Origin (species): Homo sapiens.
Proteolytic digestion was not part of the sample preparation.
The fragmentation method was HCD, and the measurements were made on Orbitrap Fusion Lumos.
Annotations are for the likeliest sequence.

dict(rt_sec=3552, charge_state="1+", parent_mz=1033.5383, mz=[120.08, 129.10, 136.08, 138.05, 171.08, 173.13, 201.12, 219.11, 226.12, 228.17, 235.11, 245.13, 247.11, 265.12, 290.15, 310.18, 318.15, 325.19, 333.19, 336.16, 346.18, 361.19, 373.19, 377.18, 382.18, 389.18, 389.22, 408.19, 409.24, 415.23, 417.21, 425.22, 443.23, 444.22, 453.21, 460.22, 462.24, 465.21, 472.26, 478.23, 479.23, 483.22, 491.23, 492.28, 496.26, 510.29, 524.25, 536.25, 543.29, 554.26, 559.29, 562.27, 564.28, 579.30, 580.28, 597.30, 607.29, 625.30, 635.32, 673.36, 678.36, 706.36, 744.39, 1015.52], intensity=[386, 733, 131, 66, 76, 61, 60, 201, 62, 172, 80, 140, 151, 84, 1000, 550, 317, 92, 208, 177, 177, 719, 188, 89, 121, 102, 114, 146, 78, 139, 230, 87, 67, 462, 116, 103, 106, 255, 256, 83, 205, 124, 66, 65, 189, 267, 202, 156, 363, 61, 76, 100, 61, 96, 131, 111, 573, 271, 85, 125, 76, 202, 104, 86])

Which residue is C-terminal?
Tyrosine, symbol Y.

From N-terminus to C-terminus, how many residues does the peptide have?
Length: 9 residues.

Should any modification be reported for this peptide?
No.

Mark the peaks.
120.08 is F immonium | 136.08 is Y immonium | 290.15 is b3 | 310.18 is y2 | 318.15 is internal AYT-H2O | 333.19 is a4 | 336.16 is internal AYT | 361.19 is b4 | 382.18 is internal FAY | 409.24 is y3 | 453.21 is internal AFAY | 483.22 is internal FAYT | 492.28 is y4-H2O | 496.26 is a5 | 510.29 is y4 | 524.25 is b5 | 597.30 is a6 | 607.29 is b6-H2O | 625.30 is b6 | 673.36 is y5 | 706.36 is b7-H2O | 744.39 is y6 | 1015.52 is precursor-H2O

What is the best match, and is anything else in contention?
AAFAYTVKY
Assignment confidence: confident, 99%
Runners-up: none in contention

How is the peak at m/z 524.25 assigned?
m/z 524.25, ion b5, the first 5 residues (AAFAY), charge 1+.

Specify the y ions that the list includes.
y2, y3, y4, y5 and y6.

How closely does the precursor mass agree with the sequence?
Expected m/z 1033.5353; deviation +2.9 ppm.

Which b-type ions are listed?
b3, b4, b5 and b6.